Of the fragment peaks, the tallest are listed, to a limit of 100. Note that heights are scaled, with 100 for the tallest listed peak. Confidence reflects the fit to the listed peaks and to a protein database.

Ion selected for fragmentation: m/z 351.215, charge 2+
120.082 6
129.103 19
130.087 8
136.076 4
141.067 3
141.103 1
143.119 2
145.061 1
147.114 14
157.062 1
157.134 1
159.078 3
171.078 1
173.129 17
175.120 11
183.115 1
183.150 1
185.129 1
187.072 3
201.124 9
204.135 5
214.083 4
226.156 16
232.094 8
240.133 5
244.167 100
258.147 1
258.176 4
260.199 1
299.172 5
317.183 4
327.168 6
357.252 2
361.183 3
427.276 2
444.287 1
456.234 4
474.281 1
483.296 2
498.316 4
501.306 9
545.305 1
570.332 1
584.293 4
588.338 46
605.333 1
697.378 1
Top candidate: ISGSIPK
ID confidence: very likely
Calculated mass: 700.4119 Da
Intensity explained: 77%
Neutral mass: 700.415 Da
Order not shown by the fragments: none
Fragment assignments: 147.114: y1+; 244.167: y2+; 357.252: y3+; 444.287: y4+; 501.306: y5+; 588.338: y6+; 201.124: b2+; 258.147: b3+; 129.103: y1-H2O+; 130.087: y1-NH3+; 226.156: y2-H2O+; 483.296: y5-H2O+; 570.332: y6-H2O+; 183.115: b2-H2O+; 240.133: b3-H2O+; 327.168: b4-H2O+; 173.129: a2+; 145.061: internal SG; 214.083: internal SGS-H2O; 232.094: internal SGS

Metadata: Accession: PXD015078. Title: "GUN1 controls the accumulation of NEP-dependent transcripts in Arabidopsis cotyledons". Origin (species): Arabidopsis thaliana. Experimental condition: strain: Col-0; genotype: wild type; material: seedlings (cotyledons); treatment: lincomycin; time: 6 days after sowing; extract: soluble protein fraction. Digestion enzyme: trypsin. Run on Q Exactive.